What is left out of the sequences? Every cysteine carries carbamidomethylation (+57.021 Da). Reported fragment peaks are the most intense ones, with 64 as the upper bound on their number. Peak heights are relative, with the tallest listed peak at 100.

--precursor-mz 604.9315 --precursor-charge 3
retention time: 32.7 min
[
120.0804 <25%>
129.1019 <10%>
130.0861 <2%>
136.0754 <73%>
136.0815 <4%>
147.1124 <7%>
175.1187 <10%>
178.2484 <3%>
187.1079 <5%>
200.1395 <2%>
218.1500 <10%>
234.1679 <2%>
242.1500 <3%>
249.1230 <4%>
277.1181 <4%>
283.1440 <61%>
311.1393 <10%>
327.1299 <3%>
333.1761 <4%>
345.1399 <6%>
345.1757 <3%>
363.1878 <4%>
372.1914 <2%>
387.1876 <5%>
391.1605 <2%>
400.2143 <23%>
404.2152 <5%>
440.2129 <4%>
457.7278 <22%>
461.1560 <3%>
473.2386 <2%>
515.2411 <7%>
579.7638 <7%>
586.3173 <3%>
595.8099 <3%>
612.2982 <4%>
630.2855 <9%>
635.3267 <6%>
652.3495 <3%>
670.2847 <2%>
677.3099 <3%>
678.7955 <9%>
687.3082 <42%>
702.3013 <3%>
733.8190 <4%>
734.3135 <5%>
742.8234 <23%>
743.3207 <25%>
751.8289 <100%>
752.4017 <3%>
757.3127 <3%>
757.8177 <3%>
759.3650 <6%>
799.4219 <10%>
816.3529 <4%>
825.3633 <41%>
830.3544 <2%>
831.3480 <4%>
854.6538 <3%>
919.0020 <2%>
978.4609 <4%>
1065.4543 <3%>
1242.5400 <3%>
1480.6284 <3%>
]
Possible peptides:
1. YFENTEDDFAYSRR, near certain, 99%
PTMs: none
Formula: C80H109N21O28
Precursor error: -1.3 ppm
Bond coverage: 10 of 13
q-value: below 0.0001
Precursor neutral mass: 1811.773 Da
Order not shown by the fragments: A10-R13
Ion assignments:
[
120.0804 <25%> immonium F
129.1019 <10%> ?
130.0861 <2%> ?
136.0754 <73%> immonium Y
136.0815 <4%> ?
147.1124 <7%> ?
175.1187 <10%> y1
178.2484 <3%> ?
187.1079 <5%> ?
200.1395 <2%> ?
218.1500 <10%> ?
234.1679 <2%> ?
242.1500 <3%> ?
249.1230 <4%> FE-28 internal
277.1181 <4%> FE internal
283.1440 <61%> a2
311.1393 <10%> b2
327.1299 <3%> ENT-18 internal
333.1761 <4%> ?
345.1399 <6%> ENT internal
345.1757 <3%> ?
363.1878 <4%> ?
372.1914 <2%> ?
387.1876 <5%> ?
391.1605 <2%> FEN internal
400.2143 <23%> y6^2
404.2152 <5%> ?
440.2129 <4%> ?
457.7278 <22%> y7^2
461.1560 <3%> ?
473.2386 <2%> ?
515.2411 <7%> y8^2
579.7638 <7%> y9^2
586.3173 <3%> ?
595.8099 <3%> ?
612.2982 <4%> ?
630.2855 <9%> y10^2
635.3267 <6%> y5-17
652.3495 <3%> y5
670.2847 <2%> ?
677.3099 <3%> ?
678.7955 <9%> y11-17^2
687.3082 <42%> y11^2
702.3013 <3%> ?
733.8190 <4%> ?
734.3135 <5%> ?
742.8234 <23%> y12-18^2
743.3207 <25%> y12-17^2
751.8289 <100%> y12^2
752.4017 <3%> ?
757.3127 <3%> ?
757.8177 <3%> ?
759.3650 <6%> ?
799.4219 <10%> y6
816.3529 <4%> y13-18^2
825.3633 <41%> y13^2
830.3544 <2%> ?
831.3480 <4%> ?
854.6538 <3%> ?
919.0020 <2%> ?
978.4609 <4%> ?
1065.4543 <3%> ?
1242.5400 <3%> y10-17
1480.6284 <3%> ?
]

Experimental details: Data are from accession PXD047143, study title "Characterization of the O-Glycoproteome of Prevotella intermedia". Source species: Prevotella intermedia ATCC 25611 = DSM 20706. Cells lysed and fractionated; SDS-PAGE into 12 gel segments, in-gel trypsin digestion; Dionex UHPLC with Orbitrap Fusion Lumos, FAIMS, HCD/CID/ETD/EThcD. Sample conditions: strain: ATCC 25611. Proteolytic enzyme: trypsin. Mass spectrometer: Orbitrap Fusion Lumos.